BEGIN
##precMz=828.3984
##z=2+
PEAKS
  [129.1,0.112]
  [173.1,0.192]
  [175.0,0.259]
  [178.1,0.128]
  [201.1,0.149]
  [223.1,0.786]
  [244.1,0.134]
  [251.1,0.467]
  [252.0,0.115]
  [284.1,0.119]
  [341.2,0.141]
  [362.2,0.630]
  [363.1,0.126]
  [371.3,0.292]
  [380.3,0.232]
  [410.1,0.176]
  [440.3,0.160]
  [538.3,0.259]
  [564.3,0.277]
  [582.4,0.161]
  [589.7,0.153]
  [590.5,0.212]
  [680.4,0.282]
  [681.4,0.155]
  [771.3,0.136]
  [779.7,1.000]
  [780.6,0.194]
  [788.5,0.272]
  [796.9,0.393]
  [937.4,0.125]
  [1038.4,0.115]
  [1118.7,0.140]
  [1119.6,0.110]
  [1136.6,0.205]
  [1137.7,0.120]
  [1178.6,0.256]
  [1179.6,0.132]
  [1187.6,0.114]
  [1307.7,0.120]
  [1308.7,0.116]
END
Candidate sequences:
1. HIEPELAGRDS[Phospho]PVR (0.99)
Modified residues: phosphorylation on S11
Molecular formula: C67H111N22O25P
Protein match: Vacuolar fusion protein CCZ1 homolog (Ccz1, Q8C1Y8)
Order not fixed by the main ion series: H1-I2, E5-L6, A7-D10, P12-V13
Fragment matches:
175.0,y1
223.1,a2
251.1,b2
362.2,b3-H2O
363.1,b3-H2O M+1
371.3,y3
380.3,b3
440.3,y4-H3PO4
538.3,y4
590.5,y10++
779.7,precursor-H3PO4++
937.4,y8
1118.7,b10
1119.6,b10 M+1
1178.6,y11-H3PO4
1187.6,b11-H3PO4
1307.7,y12-H3PO4
1308.7,y12-H3PO4 M+1

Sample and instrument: Origin (species): Mus musculus. Mass spectrometer used: Orbitrap Fusion Lumos. Fragment m/z values are accurate only to about 0.5.